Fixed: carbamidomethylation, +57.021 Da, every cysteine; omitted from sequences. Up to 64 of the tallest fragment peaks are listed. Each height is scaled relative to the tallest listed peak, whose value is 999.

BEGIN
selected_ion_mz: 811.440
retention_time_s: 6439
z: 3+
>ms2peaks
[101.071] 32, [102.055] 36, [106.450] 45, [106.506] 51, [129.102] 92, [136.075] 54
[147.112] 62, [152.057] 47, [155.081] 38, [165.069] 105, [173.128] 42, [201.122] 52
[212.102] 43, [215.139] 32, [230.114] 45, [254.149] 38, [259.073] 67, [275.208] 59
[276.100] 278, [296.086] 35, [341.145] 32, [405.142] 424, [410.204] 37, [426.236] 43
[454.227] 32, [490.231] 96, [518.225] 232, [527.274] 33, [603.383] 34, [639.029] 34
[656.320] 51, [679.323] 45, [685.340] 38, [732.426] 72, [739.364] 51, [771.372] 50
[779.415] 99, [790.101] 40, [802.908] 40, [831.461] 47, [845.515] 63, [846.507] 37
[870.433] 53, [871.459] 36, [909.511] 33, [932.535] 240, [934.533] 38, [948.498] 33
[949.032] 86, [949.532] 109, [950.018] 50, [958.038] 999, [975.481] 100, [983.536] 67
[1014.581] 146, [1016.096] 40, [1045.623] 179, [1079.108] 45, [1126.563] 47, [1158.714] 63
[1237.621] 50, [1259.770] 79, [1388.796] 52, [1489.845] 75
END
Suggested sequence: M[+15.9949]QEIPGVTATETLISLEQSIKK
Chance of being right: 99%
Chemical formula: C105H182N26O37S; Intensity explained: 75%; Cleavages seen: 16 of 21; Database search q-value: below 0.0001; Source protein: AsnC family transcriptional regulator (DW712_13060, A0A139LJE5); Protein positions: 125-146
Explained peaks: y1 147.112; y2 275.208; y5 603.383; y6 732.426; y7 845.515; y8 932.535; y9 1045.623; y10 1158.714; y11 1259.770; y12 1388.796; y13 1489.845; y15++ 831.461; y17++ 909.511; y18++ 958.038; y19++ 1014.581; y20++ 1079.108; b2 276.100; b3 405.142; b4 518.225; b7 771.372; y1-H2O 129.102; y18-H2O++ 949.032; y18-NH3++ 949.532; b2-CH4SO 212.102; b2-NH3 259.073; b3-CH4SO 341.145; b4-CH4SO 454.227; a4 490.231; prec-CH4SO+++ 790.101; int. PG 155.081; int. VT-CO 173.128; int. VT 201.122; int. TL 215.139; int. PGV 254.149; int. PGVTA 426.236; immonium Q 101.071; immonium E 102.055

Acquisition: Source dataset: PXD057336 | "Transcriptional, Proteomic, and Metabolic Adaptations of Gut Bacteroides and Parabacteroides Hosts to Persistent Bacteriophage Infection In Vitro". The proteins had been digested by trypsin. Acquired on Orbitrap Exploris 480 with HCD.